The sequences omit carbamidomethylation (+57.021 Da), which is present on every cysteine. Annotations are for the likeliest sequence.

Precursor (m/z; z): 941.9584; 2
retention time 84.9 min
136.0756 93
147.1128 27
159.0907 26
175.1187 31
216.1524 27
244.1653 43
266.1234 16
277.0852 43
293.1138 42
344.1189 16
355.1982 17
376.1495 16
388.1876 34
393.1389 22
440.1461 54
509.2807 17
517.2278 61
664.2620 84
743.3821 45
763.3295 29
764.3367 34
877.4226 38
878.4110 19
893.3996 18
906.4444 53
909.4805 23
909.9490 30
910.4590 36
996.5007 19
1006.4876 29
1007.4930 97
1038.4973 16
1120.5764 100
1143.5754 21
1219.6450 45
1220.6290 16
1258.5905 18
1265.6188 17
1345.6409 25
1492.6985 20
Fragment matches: 136.0756 imm Y | 147.1128 y1 | 244.1653 y2 | 266.1234 internal HQ | 277.0852 internal EM[Oxidation] | 293.1138 internal YE | 355.1982 y3-NH3 | 388.1876 b3 | 440.1461 internal YEM[Oxidation] | 509.2807 y4 | 517.2278 b4 | 664.2620 b5 | 743.3821 y6 | 763.3295 b6 | 906.4444 y7 | 909.9490 precursor-CH4SO^2+ | 1007.4930 y8 | 1120.5764 y9 | 1219.6450 y10
Candidates, best first:
- [Gln->pyro-Glu]-QLYEM[Oxidation]VLTYSFHQPK, probability 99%
Mods: cyclisation to pyroglutamate on the N-terminus and oxidation on M5
Chemical formula: C88H127N19O25S
Monoisotopic mass: 1881.8971 Da
Precursor error: +2.7 ppm
Explained intensity: 66%
Bond coverage: 10 of 14
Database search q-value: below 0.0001
Source protein: Tripeptidyl-peptidase 2 (Tpp2, Q64514)
Location: 818-832
Measured neutral mass: 1881.902 Da

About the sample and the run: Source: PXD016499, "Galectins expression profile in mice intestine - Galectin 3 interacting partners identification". Sample origin: Mus musculus. Sample details: strain: C57BL/6; material: jejunum enterocytes. enzyme=trypsin. Frag. method: HCD.